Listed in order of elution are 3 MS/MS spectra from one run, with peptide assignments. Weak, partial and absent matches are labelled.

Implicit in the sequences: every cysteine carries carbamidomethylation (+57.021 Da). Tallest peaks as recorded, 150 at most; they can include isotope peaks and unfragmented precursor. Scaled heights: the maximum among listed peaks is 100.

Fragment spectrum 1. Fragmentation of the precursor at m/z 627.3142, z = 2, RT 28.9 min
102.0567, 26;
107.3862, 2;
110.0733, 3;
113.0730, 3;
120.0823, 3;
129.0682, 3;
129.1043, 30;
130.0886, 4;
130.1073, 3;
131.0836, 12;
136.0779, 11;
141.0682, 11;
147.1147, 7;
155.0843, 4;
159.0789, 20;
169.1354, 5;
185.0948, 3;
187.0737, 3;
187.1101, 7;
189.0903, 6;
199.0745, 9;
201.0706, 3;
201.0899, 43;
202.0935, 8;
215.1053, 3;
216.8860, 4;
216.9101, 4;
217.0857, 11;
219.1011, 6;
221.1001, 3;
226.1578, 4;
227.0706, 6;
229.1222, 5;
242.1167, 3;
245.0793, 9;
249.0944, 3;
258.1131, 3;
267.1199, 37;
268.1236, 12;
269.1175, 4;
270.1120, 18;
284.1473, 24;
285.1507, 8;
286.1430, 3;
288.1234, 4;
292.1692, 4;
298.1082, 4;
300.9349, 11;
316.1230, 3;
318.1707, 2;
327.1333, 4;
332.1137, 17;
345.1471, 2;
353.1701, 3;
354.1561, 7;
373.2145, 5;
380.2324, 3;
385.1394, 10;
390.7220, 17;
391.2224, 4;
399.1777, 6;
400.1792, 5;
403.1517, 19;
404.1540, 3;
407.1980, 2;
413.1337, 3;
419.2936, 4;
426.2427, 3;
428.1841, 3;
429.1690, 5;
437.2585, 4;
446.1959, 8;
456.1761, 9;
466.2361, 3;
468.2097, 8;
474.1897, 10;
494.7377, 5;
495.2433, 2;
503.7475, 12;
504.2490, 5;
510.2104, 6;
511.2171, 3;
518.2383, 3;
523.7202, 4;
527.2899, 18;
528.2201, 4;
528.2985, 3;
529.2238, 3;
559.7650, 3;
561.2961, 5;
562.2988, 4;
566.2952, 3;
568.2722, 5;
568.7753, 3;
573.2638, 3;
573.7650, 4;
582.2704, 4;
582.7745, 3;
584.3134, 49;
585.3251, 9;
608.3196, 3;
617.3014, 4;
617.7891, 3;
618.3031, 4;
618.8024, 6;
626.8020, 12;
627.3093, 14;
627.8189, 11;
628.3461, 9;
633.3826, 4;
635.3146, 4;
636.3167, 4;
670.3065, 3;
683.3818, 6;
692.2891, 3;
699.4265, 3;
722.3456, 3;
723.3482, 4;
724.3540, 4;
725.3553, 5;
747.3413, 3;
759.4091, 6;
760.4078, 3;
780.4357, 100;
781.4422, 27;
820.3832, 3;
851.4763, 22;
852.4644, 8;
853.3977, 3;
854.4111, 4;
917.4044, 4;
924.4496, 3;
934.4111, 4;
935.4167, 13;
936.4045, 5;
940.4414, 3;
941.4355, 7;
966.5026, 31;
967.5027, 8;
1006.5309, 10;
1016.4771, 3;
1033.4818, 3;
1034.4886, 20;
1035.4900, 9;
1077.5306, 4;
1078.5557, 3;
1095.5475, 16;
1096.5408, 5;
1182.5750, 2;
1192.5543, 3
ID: ASEDAPVGPGPKE
Probability correct: 99%
Competing matches: none
Peak annotations:
102.0567 imm E
131.0836 a2
141.0682 b2-H2O
155.0843 GP internal
159.0789 b2
187.0737 DA internal
189.0903 SE-CO internal
199.0745 SE-H2O internal
217.0857 SE internal
226.1578 PK internal
227.0706 ED-H2O internal
245.0793 ED internal
270.1120 b3-H2O
284.1473 y6-NH3 2+
288.1234 b3
332.1137 SED internal
373.2145 y3
380.2324 PGPK internal
385.1394 b4-H2O
390.7220 y8 2+
391.2224 y8 2+ isotope
403.1517 b4
404.1540 b4 isotope
426.2427 y9 2+
446.1959 a5
456.1761 b5-H2O
474.1897 b5
527.2899 y5
584.3134 y6
618.3031 parent-H2O 2+
618.8024 parent-NH3 2+
627.3093 parent 2+
683.3818 y7
780.4357 y8
781.4422 y8 isotope
851.4763 y9
966.5026 y10
967.5027 y10 isotope
1077.5306 y11-H2O
1095.5475 y11
1182.5750 y12

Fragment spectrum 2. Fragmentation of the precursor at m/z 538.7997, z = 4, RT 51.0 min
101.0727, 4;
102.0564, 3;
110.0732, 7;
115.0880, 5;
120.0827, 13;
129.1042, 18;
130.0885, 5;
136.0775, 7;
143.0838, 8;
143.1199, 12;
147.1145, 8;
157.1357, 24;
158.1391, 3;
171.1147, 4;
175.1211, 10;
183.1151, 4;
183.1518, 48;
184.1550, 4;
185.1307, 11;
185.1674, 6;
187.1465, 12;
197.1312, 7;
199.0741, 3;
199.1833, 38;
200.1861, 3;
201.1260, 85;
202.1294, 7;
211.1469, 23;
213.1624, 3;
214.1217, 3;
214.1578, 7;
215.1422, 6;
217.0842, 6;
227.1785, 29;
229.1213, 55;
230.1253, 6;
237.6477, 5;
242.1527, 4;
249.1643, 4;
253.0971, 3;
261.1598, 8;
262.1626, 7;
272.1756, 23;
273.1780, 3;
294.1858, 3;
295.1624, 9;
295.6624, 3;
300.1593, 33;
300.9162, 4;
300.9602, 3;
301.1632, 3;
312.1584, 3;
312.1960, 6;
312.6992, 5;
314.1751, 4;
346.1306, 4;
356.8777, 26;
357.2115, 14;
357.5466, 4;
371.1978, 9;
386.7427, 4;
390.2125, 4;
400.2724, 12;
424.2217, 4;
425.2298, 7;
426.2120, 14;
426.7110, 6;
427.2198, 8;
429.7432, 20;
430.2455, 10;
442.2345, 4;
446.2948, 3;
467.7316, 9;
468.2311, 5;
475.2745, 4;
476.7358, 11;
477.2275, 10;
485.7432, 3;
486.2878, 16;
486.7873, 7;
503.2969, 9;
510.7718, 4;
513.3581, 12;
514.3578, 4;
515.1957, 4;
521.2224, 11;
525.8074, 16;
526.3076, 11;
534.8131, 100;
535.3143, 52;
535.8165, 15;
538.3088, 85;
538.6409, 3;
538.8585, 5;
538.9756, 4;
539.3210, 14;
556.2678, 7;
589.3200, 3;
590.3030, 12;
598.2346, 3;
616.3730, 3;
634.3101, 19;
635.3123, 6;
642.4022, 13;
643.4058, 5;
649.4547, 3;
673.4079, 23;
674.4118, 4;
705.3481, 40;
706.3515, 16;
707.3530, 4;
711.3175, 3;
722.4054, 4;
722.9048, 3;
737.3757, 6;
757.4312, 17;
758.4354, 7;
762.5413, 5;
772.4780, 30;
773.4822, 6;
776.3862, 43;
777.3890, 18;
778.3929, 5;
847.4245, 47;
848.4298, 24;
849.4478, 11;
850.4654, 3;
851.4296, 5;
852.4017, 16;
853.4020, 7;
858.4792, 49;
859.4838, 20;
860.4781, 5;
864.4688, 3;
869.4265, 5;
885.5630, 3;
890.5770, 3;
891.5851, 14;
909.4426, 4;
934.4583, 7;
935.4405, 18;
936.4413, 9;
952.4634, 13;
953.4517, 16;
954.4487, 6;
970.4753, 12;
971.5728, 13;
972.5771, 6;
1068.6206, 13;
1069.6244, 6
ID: QIIHDFDTIPLTDEIKPR isolated at M+1
Probability correct: 99%
Competing matches: none
Peak annotations:
101.0727 a1
102.0564 imm E
110.0732 imm H
120.0827 imm F
175.1211 y1
214.1578 a2
237.6477 b4-H2O 2+
242.1527 b2
272.1756 y2
273.1780 y2 isotope
294.1858 TIP-H2O internal
295.1624 b5-H2O 2+
295.6624 b5-H2O 2+ isotope
312.1960 TIP internal
346.1306 TDE internal
356.8777 y9 3+
357.2115 y9 3+ isotope
357.5466 y9 3+ 2nd isotope
400.2724 y3
426.2120 b7-H2O 2+
426.7110 b7-H2O 2+ isotope
429.7432 y7 2+
430.2455 y7 2+ isotope
475.2745 b4-NH3
476.7358 b8-H2O 2+
477.2275 b8-NH3 2+
485.7432 b8 2+
486.2878 y8 2+
486.7873 y8 2+ isotope
513.3581 y4
514.3578 y4 isotope
515.1957 HDFD internal
525.8074 y9-H2O 2+
526.3076 y9-H2O 2+ isotope
534.8131 y9 2+
535.3143 y9 2+ isotope
535.8165 y9 2+ 2nd isotope
556.2678 PLTDE internal
589.3200 b5-H2O
590.3030 b5-NH3
642.4022 y5
643.4058 y5 isotope
737.3757 b6-NH3
757.4312 y6
758.4354 y6 isotope
852.4017 b7-NH3
853.4020 b7-NH3 isotope
858.4792 y7
859.4838 y7 isotope
869.4265 b7
952.4634 b8-H2O
953.4517 b8-NH3
954.4487 b8-NH3 isotope
970.4753 b8
971.5728 y8
972.5771 y8 isotope
1068.6206 y9
1069.6244 y9 isotope

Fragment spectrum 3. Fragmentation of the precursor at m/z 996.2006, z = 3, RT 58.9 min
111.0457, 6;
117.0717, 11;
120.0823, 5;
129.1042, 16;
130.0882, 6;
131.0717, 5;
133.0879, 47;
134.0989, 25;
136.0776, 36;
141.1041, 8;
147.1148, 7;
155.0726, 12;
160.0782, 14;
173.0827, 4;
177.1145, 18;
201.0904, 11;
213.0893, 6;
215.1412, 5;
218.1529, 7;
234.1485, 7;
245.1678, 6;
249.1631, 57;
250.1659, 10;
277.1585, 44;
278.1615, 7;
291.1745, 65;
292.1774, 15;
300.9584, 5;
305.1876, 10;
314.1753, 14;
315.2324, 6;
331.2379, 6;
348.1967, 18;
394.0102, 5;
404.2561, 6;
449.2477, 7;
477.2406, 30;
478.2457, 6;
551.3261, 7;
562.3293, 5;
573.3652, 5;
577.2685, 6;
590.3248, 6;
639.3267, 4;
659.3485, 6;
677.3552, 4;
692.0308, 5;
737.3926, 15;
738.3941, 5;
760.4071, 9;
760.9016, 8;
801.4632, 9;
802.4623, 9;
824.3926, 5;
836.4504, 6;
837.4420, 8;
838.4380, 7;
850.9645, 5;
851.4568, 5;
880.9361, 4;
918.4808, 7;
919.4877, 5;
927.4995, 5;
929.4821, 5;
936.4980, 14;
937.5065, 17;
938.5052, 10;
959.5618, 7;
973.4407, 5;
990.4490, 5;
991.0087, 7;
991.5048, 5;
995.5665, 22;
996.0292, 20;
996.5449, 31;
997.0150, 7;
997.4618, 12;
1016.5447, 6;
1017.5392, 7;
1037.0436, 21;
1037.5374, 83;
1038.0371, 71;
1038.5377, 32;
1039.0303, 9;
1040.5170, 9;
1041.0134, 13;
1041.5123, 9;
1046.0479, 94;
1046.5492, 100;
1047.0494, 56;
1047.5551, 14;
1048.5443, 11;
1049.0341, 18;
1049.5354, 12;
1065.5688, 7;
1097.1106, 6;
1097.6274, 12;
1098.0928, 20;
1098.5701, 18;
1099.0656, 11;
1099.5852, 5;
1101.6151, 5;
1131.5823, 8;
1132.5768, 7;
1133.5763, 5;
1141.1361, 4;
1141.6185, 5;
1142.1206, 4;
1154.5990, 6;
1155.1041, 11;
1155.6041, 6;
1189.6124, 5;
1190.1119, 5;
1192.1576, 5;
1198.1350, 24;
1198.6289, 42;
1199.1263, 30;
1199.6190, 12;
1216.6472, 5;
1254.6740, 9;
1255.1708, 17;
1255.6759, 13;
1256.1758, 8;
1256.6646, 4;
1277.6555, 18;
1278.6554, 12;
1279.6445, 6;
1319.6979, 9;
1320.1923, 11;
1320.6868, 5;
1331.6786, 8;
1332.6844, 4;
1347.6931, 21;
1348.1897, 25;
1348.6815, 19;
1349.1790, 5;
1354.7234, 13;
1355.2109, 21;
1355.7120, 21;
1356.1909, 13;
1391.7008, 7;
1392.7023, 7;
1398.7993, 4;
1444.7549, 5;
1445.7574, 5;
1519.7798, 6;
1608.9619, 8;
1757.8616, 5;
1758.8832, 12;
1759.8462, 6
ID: YLAEISLVDQSFVKNPDQTVGEFVASK isolated at M+2
Probability correct: 60%
Competing matches: YLAEISLVDQ(deam)SFVKNPDQTVGEFVASK isolated at M+1, 40%
Either deamidation, or the instrument picked a heavier isotope.
Peak annotations (best match):
120.0823 imm F
129.1042 y1-H2O
130.0882 y1-NH3
136.0776 imm Y
147.1148 y1
234.1485 y2
249.1631 a2
250.1659 a2 isotope
277.1585 b2
278.1615 b2 isotope
305.1876 y3
314.1753 LAE internal
348.1967 b3
404.2561 y4
449.2477 a4
477.2406 b4
478.2457 b4 isotope
551.3261 y5
562.3293 a5
590.3248 b5
639.3267 y12 2+
659.3485 b6-H2O
677.3552 b6
737.3926 y7
738.3941 y7 isotope
760.4071 y14 2+
836.4504 y8
918.4808 y17-NH3 2+
937.5065 y9
938.5052 y9 isotope
991.0087 y18 2+
991.5048 y18 2+ isotope
1048.5443 y10-NH3
1065.5688 y10
1154.5990 y21 2+
1155.1041 y21 2+ isotope
1155.6041 y21 2+ 2nd isotope
1189.6124 y22-NH3 2+
1190.1119 y22-NH3 2+ isotope
1198.1350 y22 2+
1198.6289 y22 2+ isotope
1199.1263 y22 2+ 2nd isotope
1199.6190 y22 2+ 3rd isotope
1254.6740 y23 2+
1255.1708 y23 2+ isotope
1255.6759 y23 2+ 2nd isotope
1256.1758 y23 2+ 3rd isotope
1277.6555 y12
1278.6554 y12 isotope
1331.6786 b24-H2O 2+
1354.7234 y25 2+
1391.7008 y13
1392.7023 y13 isotope
1519.7798 y14

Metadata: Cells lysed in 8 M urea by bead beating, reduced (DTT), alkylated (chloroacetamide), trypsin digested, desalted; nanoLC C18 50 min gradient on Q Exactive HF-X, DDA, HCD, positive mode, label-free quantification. Conditions of this sample: material: bacterial cells; medium: meat simulation medium; time: exponential growth phase. Enzyme used for proteolysis: trypsin. For these measurements the instrument was Q Exactive HF-X and fragmentation was done by HCD.